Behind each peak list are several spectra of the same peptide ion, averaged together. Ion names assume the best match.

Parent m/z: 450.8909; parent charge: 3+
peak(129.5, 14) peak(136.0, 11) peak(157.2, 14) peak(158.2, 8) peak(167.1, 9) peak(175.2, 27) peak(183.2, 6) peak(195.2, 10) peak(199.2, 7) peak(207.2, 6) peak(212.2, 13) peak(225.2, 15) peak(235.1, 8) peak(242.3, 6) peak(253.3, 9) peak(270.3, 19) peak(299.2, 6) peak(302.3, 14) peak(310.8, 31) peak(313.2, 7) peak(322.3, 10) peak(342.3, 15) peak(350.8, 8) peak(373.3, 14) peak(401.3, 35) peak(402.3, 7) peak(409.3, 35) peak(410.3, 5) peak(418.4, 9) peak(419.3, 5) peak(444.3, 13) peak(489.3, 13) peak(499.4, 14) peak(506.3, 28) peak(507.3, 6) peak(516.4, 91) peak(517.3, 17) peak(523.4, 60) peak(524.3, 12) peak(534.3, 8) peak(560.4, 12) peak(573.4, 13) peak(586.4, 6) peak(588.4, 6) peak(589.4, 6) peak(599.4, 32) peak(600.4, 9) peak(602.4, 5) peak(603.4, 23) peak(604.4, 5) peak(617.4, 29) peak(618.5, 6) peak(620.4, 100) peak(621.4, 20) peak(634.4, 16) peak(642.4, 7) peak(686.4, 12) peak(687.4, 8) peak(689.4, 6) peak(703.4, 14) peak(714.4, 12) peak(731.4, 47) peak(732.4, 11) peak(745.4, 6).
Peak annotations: y1-H2O at 157.2 | y1 at 175.2 | a2 at 242.3 | b2-NH3 at 253.3 | b2 at 270.3 | y5++ at 310.8 | y2 at 322.3 | a3 at 373.3 | b3 at 401.3 | b3 M+1 at 402.3 | y3 at 409.3 | y3 M+1 at 410.3 | y7++ at 418.4 | b4-NH3 at 499.4 | y4-NH3 or b9-H2O++ at 506.3 | b4 at 516.4 | b4 M+1 at 517.3 | y4 at 523.4 | y4 M+1 at 524.3 | b5-H2O at 599.4 | b5-H2O M+1 at 600.4 | y5-H2O at 602.4 | y5-NH3 at 603.4 | y5-NH3 M+1 at 604.4 | b5 at 617.4 | b5 M+1 at 618.5 | y5 at 620.4 | y5 M+1 at 621.4 | b6 at 731.4 | b6 M+1 at 732.4
Suggested sequence: RLMDTNPNSFR 0.99
Backbone bonds with an ion: 9 of 10 | Order not fixed by the main ion series: R1-L2

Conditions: Biological source: Zea mays. MS2 fragmentation method: HCD. Fragment m/z values are accurate only to about 0.5.